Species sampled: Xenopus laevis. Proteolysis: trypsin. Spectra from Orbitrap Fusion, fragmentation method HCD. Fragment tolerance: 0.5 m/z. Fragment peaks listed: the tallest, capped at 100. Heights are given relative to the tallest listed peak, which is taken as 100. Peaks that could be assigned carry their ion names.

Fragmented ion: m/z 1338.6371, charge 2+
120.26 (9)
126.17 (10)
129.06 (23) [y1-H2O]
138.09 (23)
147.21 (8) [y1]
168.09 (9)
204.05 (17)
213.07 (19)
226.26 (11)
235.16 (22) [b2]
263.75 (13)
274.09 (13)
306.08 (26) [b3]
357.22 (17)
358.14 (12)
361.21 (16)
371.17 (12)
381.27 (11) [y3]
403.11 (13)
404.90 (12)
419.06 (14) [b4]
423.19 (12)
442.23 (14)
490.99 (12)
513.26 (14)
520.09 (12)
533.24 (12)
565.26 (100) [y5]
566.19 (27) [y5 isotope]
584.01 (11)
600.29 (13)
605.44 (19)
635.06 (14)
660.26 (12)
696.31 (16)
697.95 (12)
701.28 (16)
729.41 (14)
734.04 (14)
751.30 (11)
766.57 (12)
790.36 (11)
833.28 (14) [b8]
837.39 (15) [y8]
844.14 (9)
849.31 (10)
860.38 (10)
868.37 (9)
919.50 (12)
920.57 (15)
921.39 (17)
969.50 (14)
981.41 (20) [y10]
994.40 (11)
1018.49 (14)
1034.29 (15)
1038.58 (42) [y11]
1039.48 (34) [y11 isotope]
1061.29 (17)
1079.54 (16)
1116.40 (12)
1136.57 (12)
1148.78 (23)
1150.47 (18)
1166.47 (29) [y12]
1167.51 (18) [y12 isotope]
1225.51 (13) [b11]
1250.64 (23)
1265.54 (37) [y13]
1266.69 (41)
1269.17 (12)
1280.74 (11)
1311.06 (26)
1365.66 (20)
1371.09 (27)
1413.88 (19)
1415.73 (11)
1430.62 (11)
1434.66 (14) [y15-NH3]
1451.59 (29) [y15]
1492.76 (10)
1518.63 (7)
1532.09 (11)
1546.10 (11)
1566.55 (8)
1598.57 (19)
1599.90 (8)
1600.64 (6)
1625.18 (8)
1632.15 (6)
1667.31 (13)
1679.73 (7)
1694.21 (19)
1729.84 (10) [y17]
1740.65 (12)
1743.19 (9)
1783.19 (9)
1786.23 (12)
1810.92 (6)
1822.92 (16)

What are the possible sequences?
{"YAALADLDNMFSVVQGGSSGQPSSFK": "confident"}

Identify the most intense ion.
m/z 565.26 is identified as y5, representing the last 5 residues (PSSFK), charge 1+.

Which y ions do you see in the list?
y1, y3, y5, y8, y10, y11, y12, y13, y15 and y17.

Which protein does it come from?
Arf-GAP domain and FG repeat-containing protein 1 isoform X1 (agfg1.L, A0A8J0VCR6), residues 348 to 373 (shared; other genes: 1).